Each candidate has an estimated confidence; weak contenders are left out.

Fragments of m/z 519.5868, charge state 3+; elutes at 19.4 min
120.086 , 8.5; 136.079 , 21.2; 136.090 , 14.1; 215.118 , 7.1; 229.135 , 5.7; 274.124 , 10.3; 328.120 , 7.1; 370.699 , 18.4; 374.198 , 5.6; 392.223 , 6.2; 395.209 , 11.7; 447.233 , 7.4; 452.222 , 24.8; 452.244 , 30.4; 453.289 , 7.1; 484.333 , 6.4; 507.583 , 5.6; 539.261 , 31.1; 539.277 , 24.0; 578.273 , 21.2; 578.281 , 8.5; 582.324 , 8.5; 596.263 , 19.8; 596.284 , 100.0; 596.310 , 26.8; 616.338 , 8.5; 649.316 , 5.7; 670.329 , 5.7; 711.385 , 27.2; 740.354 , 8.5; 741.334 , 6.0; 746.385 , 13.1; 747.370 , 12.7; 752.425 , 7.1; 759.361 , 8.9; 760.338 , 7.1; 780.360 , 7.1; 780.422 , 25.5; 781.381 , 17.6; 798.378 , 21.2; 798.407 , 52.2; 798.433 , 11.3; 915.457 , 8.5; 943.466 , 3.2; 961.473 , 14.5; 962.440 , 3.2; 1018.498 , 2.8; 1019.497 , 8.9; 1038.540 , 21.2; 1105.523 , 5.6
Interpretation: KPQVEESYGSGYGR (0.99)
Modifications: none; Calculated monoisotopic mass: 1555.7267 Da; Error: +7.6 ppm; Matched intensity: 49%; Cleavages seen: 8 of 13; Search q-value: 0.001; Order taken from the database: K1-V4, Y12-R14
Assigned peaks:
mz,ion
596.284,y6
798.407,b7
539.261,y5
711.385,b6
452.222,y4
136.079,imm. Y
578.273,y6-H2O
781.381,b7-NH3
961.473,b8
395.209,y3
759.361,y7
582.324,b5
215.118,y2-NH3
453.289,b4
741.334,y7-H2O
1105.523,b10
943.466,b8-H2O
1018.498,b9

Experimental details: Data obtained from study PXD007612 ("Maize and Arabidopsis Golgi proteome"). Organisms in this study: Arabidopsis thaliana and Zea mays. Enzyme: trypsin. Instrument used: TripleTOF 5600.